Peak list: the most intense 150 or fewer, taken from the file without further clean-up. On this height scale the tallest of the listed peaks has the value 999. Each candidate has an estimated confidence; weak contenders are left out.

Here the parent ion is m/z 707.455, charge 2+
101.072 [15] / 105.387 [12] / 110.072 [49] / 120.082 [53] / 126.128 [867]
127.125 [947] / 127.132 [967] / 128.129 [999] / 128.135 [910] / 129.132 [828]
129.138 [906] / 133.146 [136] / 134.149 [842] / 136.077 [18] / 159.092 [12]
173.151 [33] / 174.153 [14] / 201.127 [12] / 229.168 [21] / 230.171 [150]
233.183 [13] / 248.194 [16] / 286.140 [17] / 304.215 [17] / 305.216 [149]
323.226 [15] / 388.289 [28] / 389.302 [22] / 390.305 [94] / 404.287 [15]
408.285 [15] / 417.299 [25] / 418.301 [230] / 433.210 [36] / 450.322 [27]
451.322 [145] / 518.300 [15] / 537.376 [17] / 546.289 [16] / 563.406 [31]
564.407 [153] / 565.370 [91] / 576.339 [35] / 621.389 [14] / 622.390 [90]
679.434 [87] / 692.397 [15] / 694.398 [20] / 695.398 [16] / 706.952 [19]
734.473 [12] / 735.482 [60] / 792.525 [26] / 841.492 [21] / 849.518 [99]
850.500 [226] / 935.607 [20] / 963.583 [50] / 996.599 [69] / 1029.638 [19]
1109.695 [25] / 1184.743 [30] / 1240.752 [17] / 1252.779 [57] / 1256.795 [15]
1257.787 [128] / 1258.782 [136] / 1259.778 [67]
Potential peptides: {"(+304.21)-LFGLDIK(+304.21)": "50%", "(+304.21)-IFGLDLK(+304.21)": "50%"}
The I/L forms fit the peaks equally well.
Ion assignments for the leading candidate:
128.129,reporter ion
127.132,reporter ion
127.125,reporter ion
128.135,reporter ion
129.138,reporter ion
126.128,reporter ion
134.149,reporter ion
129.132,reporter ion
418.301,b1
850.500,b5
564.407,y2
305.216,cleaved tag
451.322,y1
133.146,reporter ion
390.305,a1
565.370,b2
622.390,b3
679.434,y3
735.482,b4
120.082,Imm-F
963.583,b6
433.210,internal-FGLD
792.525,y4
286.140,internal-GLD
537.376,a2

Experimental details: Biological source: Mus musculus. Recorded for this sample: material: medial prefrontal cortex. Enzyme: trypsin. MS/MS acquired on Orbitrap Fusion Lumos.